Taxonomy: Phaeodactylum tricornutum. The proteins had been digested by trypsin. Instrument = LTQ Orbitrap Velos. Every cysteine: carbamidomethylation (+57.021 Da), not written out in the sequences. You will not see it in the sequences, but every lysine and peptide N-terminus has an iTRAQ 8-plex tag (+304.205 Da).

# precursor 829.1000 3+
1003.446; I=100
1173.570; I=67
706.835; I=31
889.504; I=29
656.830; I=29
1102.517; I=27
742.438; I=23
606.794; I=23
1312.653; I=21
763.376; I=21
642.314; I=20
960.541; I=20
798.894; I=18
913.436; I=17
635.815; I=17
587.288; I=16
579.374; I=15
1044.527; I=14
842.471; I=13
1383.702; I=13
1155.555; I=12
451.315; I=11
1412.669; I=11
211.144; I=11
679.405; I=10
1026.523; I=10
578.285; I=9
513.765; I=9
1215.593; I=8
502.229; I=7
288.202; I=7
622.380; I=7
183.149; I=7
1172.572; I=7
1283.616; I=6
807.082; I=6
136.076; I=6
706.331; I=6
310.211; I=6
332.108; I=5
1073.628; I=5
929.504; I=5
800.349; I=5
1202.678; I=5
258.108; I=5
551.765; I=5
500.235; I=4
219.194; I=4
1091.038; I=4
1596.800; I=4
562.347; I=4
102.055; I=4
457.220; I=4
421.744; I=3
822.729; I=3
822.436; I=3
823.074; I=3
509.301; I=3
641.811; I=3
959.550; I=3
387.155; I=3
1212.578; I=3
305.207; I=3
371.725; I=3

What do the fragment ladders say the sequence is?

Converting the precursor at m/z 829.1000 (3+) to neutral mass gives 2484.278 Da.

Start at 19.018 (water plus a proton) and follow the y series from the C-terminus:
y1 451.315: +432.297 = K(+304.21)
y2 579.374: +128.059 = Q
y3 742.438: +163.064 = Y
y4 889.504: +147.066 = F
y5 960.541: +71.037 = A
y6 1073.628: +113.087 = L/I
y7 1202.678: +129.050 = E
Taking the last y ion from MH+ leaves 1282.61 = a gap, left open

b series read N-terminus first; origin at a proton (1.007):
b(n) 800.349: +799.342 = a gap, left open
b(n) 913.436: +113.087 = L/I
b(n) 1026.523: +113.087 = L/I
b(n) 1155.555: +129.032 = E
b(n) 1212.578: +57.023 = G
b(n) 1283.616: +71.038 = A
b(n) 1412.669: +129.053 = E
b(n) 1596.800: +184.131 = possibly A + L/I

That gives <gap 799.342>LLEGAELAFYQK; these steps do not settle the rest. L is written for L/I.

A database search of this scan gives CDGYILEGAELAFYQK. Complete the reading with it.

(itraq8)-C(cam)DGY accounts for the 799.342 gap (calc. 799.348).
Total: 2484.282 Da calculated, 2484.278 Da from the precursor.

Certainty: 99%
Assignments: y4 (889.504) | y3 (742.438) | y5 (960.541) | b5 (913.436) | y2 (579.374) | b7 (1155.555) | y1 (451.315) | b10 (1412.669) | b6 (1026.523) | b9 (1283.616) | immonium Y (136.076) | y6 (1073.628) | b4 (800.349) | y7 (1202.678) | EGA internal (258.108) | b12 (1596.800) | y2-NH3 (562.347) | immonium E (102.055) | b8 (1212.578) | y3^2 (371.725)